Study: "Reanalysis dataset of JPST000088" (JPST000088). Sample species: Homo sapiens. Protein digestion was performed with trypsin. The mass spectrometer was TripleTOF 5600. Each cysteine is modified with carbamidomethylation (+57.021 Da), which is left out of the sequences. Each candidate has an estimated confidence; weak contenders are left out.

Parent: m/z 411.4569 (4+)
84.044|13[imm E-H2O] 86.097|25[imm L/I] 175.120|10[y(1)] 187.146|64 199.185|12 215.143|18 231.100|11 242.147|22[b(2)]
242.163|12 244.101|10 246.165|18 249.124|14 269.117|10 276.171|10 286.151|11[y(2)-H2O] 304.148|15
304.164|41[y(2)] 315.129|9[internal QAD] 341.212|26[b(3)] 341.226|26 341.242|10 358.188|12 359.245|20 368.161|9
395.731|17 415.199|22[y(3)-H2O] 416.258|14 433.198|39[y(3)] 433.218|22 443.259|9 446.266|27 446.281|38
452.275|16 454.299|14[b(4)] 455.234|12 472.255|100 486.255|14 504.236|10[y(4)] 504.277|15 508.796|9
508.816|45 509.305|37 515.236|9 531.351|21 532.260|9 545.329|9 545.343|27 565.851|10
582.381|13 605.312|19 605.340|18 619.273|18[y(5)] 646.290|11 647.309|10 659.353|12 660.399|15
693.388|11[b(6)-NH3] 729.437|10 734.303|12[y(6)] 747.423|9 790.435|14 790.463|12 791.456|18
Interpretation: IQVLQQQADDAEER
Confidence: confident, 99%
Modifications: none
Elemental formula: C67H111N21O27
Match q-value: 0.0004